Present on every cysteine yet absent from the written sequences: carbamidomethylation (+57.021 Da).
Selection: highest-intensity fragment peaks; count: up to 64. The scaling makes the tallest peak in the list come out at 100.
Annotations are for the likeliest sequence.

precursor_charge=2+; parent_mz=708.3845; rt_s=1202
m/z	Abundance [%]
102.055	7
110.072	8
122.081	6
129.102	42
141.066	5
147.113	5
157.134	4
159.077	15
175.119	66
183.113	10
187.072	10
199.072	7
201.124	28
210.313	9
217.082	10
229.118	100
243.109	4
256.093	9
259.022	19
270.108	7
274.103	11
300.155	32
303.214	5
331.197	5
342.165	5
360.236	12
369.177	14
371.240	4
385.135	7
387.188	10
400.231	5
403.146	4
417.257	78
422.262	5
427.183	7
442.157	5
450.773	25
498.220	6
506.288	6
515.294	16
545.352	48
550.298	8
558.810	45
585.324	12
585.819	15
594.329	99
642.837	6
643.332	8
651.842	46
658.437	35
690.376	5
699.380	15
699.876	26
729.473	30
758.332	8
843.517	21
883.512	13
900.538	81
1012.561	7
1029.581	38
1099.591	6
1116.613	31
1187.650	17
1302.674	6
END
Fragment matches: 102.055 Imm-E, 141.066 int. AS-18, 159.077 int. AS, 175.119 y1, 187.072 int. DA, 199.072 int. SE-18, 201.124 a2, 217.082 int. SE, 229.118 b2, 243.109 int. GNA, 256.093 int. DAS-18, 274.103 int. DAS, 300.155 b3, 303.214 y2, 360.236 y3, 369.177 b4-18, 371.240 int. KGGK, 387.188 b4, 400.231 y4-17, 403.146 int. DASE, 417.257 y4, 422.262 y8^2, 450.773 y9^2, 498.220 b5-18, 506.288 y10-18^2, 515.294 y10^2, 545.352 y5, 550.298 y11-17^2, 558.810 y11^2, 585.324 y12-18^2, 585.819 y12-17^2, 594.329 y12^2, 642.837 y13-18^2, 643.332 y13-17^2, 651.842 y13^2, 658.437 y6, 699.380 p-18^2, 699.876 p-17^2, 729.473 y7, 758.332 b8, 843.517 y8, 883.512 y9-17, 900.538 y9, 1012.561 y10-17, 1029.581 y10, 1099.591 y11-17, 1116.613 y11, 1187.650 y12, 1302.674 y13
Match: LDASEGNALKGGKR (near certain, 99%)
Mods: none
Chemical formula: C58H102N20O21
Calculated monoisotopic mass: 1414.7528 Da
Precursor error: +1.1 ppm
Explained intensity: 89%
Bond coverage: 13 of 13
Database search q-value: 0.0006
Precursor neutral mass: 1414.754 Da

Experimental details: Taxon: Macrostomum lignano. Recorded for this sample: strain: DV1. The digest was prepared with trypsin. Precursors were fragmented using HCD; instrument: Q Exactive.